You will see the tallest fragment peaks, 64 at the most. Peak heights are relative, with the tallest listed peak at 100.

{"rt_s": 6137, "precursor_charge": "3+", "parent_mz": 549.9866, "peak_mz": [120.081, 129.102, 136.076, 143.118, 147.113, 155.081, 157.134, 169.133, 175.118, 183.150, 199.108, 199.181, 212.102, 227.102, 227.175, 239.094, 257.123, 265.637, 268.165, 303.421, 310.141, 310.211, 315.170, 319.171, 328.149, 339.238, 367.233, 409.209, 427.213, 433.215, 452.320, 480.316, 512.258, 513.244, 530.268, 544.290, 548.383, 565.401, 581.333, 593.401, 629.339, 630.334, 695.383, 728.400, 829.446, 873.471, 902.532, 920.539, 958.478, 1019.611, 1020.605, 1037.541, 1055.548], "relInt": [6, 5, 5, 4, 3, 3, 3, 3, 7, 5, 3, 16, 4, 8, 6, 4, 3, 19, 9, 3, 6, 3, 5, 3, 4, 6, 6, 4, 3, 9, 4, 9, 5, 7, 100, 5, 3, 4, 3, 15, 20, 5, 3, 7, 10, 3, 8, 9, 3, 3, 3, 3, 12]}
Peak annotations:
  530.268 y5
  629.339 y6
  265.637 y5++
  199.181 a2
  593.401 b6
  1055.548 y10
  829.446 y8
  433.215 y4
  268.165 internal LGP
  920.539 b9
  227.102 internal PE
  902.532 b9-H2O
  175.118 y1
  513.244 y5-NH3
  728.400 y7
  227.175 b2
  367.233 internal GPIV
  310.141 internal PET-H2O
  512.258 y5-H2O
  315.170 y6++
  212.102 internal PN
  328.149 internal PET
  565.401 a6
  319.171 y3
  155.081 internal GP
  199.108 internal PE-CO
  310.211 internal PIV
  1020.605 b10 13C
  1019.611 b10
  1037.541 y10-H2O
  257.123 y5-NH3++
First choice: LLGPIVPETVVPNGSR
Conf.: 99%
Error: +1.5 ppm
Protein: 2-methylcitrate dehydratase (prpD, A0ABM5LYS3)
Position in protein: 58-73
Neutral mass: 1646.938 Da

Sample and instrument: organism=Bacillus atrophaeus ATCC 9372. The sample: strain: ATCC 9372; material: spores; extract: SDS-PAGE single band, trypsin digest. The proteins were cleaved with trypsin. MS used: Q Exactive HF.